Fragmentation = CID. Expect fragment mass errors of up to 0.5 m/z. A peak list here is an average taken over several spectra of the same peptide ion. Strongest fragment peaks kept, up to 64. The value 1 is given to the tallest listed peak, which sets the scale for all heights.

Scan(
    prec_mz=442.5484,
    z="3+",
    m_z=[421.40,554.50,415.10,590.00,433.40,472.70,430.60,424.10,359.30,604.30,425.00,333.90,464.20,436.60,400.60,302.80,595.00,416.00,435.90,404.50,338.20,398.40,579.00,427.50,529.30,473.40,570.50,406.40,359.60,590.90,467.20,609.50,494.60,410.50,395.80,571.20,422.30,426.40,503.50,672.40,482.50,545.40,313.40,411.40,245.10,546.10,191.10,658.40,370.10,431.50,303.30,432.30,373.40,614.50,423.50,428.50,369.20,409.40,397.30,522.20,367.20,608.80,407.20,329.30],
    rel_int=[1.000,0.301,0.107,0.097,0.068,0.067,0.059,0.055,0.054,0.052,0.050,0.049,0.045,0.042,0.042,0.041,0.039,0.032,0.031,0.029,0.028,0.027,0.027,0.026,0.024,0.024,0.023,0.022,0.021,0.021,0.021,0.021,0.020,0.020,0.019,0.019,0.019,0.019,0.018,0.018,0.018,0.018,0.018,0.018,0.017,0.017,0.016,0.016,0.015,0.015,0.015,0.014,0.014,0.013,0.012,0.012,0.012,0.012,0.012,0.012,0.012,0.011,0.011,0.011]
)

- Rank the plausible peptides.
  M[Oxidation]AYNILHEYR (very high, 99%)

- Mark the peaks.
  - 338.20: y(2)
- 359.30: y(5)++
- 421.40: b(7)-H2O++
- 467.20: y(3)
- 554.50: y(8)++
- 590.00: y(9)++
- 604.30: y(4)

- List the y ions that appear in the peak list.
  y2, y3, y4, y5, y8 and y9.

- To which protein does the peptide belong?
  GTP-binding protein 1 (gtp1, P32235), residues 201 to 210.